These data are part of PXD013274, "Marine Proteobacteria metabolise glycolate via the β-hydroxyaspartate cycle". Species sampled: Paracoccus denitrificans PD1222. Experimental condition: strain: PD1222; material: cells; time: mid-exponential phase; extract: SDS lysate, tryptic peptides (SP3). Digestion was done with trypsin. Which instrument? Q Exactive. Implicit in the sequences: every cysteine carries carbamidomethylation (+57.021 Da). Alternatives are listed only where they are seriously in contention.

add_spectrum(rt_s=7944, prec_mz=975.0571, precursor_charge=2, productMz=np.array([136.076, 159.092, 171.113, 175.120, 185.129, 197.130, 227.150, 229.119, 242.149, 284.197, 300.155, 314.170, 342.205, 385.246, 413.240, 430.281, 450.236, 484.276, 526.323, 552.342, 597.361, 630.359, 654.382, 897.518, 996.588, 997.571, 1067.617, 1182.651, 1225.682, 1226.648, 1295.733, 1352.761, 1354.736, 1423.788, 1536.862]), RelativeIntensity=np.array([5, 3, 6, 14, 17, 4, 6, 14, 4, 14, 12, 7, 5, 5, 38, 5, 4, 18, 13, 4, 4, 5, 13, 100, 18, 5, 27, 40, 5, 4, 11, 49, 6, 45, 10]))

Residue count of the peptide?
20 residues long.

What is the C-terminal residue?
It is arginine (R).

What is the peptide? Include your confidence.
LAVEIAGLDAVPGIAEALAR
Confidence in the match: very strong
Alternative assignments: none close

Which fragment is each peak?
{"171.113": "int AV", "175.120": "y1", "185.129": "b2", "197.130": "int VP", "229.119": "int VE", "242.149": "int IAG", "284.197": "b3", "300.155": "int AVE", "314.170": "int EIA", "342.205": "int VEI", "385.246": "a4", "413.240": "b4", "430.281": "y4", "526.323": "b5", "597.361": "b6", "630.359": "y6", "654.382": "b7", "897.518": "y9", "996.588": "y10", "1067.617": "y11", "1182.651": "y12", "1295.733": "y13", "1352.761": "y14", "1423.788": "y15", "1536.862": "y16"}

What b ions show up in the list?
b2, b3, b4, b5, b6 and b7.

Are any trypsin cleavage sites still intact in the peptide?
No missed sites.

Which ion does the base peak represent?
That's y9 at m/z 897.518, in other words the last 9 residues (PGIAEALAR), charge 1+.